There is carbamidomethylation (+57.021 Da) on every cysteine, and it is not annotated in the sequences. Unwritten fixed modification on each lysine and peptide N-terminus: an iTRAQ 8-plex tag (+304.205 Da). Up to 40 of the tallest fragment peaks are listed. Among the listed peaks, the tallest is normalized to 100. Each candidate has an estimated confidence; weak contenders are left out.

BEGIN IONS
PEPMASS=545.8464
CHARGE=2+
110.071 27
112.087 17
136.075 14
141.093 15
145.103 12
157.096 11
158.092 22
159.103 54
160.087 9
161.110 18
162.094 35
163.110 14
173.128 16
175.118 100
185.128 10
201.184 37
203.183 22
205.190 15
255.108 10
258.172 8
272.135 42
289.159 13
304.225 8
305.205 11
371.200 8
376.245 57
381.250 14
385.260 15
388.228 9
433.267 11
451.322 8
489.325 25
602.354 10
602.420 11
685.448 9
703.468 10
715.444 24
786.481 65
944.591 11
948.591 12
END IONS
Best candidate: ALLTVNR
Estimated confidence: 99%
Next best: -
PTMs: only the fixed ones | Calculated mass: 1089.6813 Da | Mass error: -2.8 ppm | Precursor neutral mass: 1089.678 Da | Order taken from the database: none
Peak annotations: 112.087 immonium R-NH3, 158.092 y1-NH3, 175.118 y1, 272.135 y2-NH3, 289.159 y2, 305.205 intact tag, 371.200 y3-NH3, 376.245 b1, 388.228 y3, 489.325 b2, 602.354 y5, 602.420 b3, 685.448 b4-H2O, 703.468 b4, 715.444 y6

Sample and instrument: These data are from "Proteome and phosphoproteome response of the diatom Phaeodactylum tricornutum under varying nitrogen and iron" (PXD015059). The sample analysed here came from Phaeodactylum tricornutum. The sample: material: cells; fraction: fraction 2. Which instrument? LTQ Orbitrap Velos.